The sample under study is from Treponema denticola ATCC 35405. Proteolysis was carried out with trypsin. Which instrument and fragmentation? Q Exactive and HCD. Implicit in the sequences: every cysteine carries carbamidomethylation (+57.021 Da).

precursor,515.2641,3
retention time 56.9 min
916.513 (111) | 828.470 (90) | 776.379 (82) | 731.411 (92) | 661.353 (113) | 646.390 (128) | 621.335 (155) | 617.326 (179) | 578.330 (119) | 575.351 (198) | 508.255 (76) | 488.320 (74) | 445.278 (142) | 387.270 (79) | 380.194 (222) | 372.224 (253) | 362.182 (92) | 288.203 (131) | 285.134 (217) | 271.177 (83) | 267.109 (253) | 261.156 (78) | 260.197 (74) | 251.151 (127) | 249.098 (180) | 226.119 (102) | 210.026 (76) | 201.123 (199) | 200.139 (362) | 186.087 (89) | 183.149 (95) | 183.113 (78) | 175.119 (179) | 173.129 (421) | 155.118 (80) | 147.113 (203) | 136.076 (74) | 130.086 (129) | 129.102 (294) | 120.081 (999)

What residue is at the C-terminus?
K, lysine.

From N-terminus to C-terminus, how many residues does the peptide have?
Length: 14 residues.

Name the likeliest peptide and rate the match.
EHLIGAFDSEANIK (prob. 99%)

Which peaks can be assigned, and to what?
120.081 imm. F | 129.102 y1-H2O | 130.086 y1-NH3 | 147.113 y1 | 249.098 b2-H2O | 260.197 y2 | 267.109 b2 | 362.182 b3-H2O | 380.194 b3 | 445.278 y4 | 621.335 b6 | 661.353 y6 | 776.379 y7

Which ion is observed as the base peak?
m/z 120.081 is assigned as imm. F, that is, the immonium ion of phenylalanine.